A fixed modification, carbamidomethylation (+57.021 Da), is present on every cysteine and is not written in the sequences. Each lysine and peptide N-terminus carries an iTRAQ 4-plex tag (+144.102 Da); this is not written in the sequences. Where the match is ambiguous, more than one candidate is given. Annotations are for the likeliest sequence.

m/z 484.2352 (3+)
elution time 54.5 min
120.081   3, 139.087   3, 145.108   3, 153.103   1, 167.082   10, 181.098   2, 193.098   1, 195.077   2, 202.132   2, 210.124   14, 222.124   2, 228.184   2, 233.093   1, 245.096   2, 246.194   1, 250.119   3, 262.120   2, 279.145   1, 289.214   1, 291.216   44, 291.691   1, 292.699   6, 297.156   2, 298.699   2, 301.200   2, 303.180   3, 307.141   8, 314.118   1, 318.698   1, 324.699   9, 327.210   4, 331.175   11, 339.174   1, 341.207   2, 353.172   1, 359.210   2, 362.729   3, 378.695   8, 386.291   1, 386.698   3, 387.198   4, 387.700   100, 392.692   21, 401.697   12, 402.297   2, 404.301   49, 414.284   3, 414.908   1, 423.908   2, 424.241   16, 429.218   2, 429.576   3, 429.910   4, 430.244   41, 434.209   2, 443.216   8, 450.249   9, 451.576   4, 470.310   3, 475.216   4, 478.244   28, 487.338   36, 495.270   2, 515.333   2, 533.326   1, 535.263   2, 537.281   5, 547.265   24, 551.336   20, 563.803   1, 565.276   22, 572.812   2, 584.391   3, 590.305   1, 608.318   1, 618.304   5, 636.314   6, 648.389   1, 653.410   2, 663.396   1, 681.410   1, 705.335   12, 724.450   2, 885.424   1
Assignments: 404.301 (y2); 291.216 (y1); 487.338 (y3-64); 478.244 (b3); 547.265 (b4-18); 565.276 (b4); 551.336 (y3); 705.335 (b6-98); 331.175 (b2); 324.699 (y4^2); 450.249 (a3); 292.699 (y4-64^2); 636.314 (b5); 618.304 (b5-18); 537.281 (a4); 451.576 (precursor-98^3); 120.081 (Imm-F); 303.180 (a2); 584.391 (y4-64); 202.132 (b1); 359.210 (y5-98^2); 386.291 (y2-18); 648.389 (y4); 533.326 (y3-18); 608.318 (a5)
Potential peptides: {"GEFSAS[+79.9663]PM[+15.9949]LK": "near certain"}
PTMs: phosphorylation on S6 and oxidation on M8
Mass error: +1.3 ppm
Matched intensity: 48%
Cleavages seen: 9 of 9
Measured neutral mass: 1449.684 Da
Residues the ladder does not order: none

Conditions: The sample derives from Homo sapiens. Proteins were subjected to digestion with trypsin. What were the spectra measured on? LTQ Orbitrap Velos.